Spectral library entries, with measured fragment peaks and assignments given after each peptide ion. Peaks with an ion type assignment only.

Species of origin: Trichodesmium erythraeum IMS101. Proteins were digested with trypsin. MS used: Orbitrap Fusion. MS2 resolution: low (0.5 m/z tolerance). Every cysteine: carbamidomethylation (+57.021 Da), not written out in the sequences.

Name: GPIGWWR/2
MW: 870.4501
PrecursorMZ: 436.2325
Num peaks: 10
155.1 47 b2
159.0 17 Imm-W
175.1 28 y1
250.2 4 b3-H2O
344.1 20 y2-NH3
361.1 7 y2
547.2 8 y3
587.2 6 y4-NH3
604.2 100 y4
717.3 53 y5
Estimated confidence: 0.99

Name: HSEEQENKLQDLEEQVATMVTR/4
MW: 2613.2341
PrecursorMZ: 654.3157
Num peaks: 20
175.1 16 y1
259.1 20 y2-NH3
357.2 19 y3-H2O
375.2 28 y3
506.3 38 y4
607.3 79 y5
611.2 19 b5
612.3 24 b10(2+)
669.9 20 b11(2+)
678.4 100 y6
717.3 16 b12-H2O(2+)
726.3 37 b12(2+)
740.2 21 b6
760.3 18 y13(2+) or y7-NH3
777.4 43 y7
778.3 19 y7+i
791.3 16 b13(2+)
854.3 25 b7
855.4 35 b14(2+)
919.9 15 b15(2+)
Estimated confidence: 0.99

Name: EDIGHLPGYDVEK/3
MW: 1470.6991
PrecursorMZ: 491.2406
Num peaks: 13
136.1 69 Imm-Y
147.1 59 y1
227.1 26 b2-H2O
258.1 28 y2-H2O
276.2 27 y2
375.2 22 y3
415.1 22 b4
534.2 72 b5-H2O
672.3 31 y12(2+)
710.3 70 y6
801.3 29 b8-H2O
807.3 100 y7
808.3 58 y7+i
Estimated confidence: 0.99

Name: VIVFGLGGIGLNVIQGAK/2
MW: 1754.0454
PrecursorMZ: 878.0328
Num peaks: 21
185.1 53 a2
213.1 86 b2
275.1 26 y3
312.2 31 b3
386.2 28 y4-NH3
403.2 53 y4
404.2 15 y4+i
488.3 14 a5
516.3 75 y5 or b5
611.3 18 b6-H2O
729.4 32 y7
842.4 16 y8
899.5 100 y9
900.5 39 y9+i
1012.6 14 y10
1069.6 31 y11
1070.6 14 y11+i
1126.6 85 y12
1127.6 39 y12+i
1296.7 36 y14
1297.7 25 y14+i
Estimated confidence: 0.99